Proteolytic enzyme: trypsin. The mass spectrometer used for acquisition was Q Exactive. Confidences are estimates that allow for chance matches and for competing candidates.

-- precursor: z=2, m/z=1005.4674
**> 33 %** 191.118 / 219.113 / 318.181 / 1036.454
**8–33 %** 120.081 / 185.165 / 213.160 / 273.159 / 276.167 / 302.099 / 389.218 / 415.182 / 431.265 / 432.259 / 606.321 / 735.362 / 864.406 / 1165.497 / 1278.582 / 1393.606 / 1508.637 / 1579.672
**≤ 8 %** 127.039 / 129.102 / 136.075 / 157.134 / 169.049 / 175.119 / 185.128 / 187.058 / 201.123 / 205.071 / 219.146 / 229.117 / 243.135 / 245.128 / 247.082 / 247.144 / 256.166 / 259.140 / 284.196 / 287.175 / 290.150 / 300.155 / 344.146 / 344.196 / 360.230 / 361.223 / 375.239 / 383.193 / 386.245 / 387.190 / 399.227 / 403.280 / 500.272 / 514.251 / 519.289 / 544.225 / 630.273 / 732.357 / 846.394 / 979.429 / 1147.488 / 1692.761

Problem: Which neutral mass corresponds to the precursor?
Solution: By the relation M = (m/z − 1.00728) × 2, M is 2008.920 Da.

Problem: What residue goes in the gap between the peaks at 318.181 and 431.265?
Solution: The separation is 113.084, consistent with leucine or isoleucine (L/I) at residue mass 113.084.

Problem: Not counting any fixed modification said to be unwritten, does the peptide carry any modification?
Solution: No.

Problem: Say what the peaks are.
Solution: y2 (276.167), y3 (375.239), y4 (432.259), y5 (519.289), y6 (606.321), y7 (735.362), y8 (864.406), y9 (979.429), y10 (1036.454), y11 (1165.497), y12 (1278.582), y13 (1393.606), y14 (1508.637), y15 (1579.672), y16 (1692.761), b2 (219.113), b3 (318.181), b4 (431.265), b7 (732.357), y2-NH3 (259.140), y8-H2O (846.394), y11-H2O (1147.488), a2 (191.118), internal IA-CO (157.134), internal IA (185.128), internal VI-CO (185.165), internal DI-CO (201.123), internal VI (213.160), internal DI (229.117), internal IE (243.135), internal FV (247.144), internal VIA (284.196), internal IAD (300.155), internal ADD (302.099), internal DDI (344.146), internal FVI (360.230), internal VIAD (399.227), internal IADD (415.182), immonium F (120.081)

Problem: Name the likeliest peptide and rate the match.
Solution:
#1 AFVIADDIEGDEESSGVRT 0.99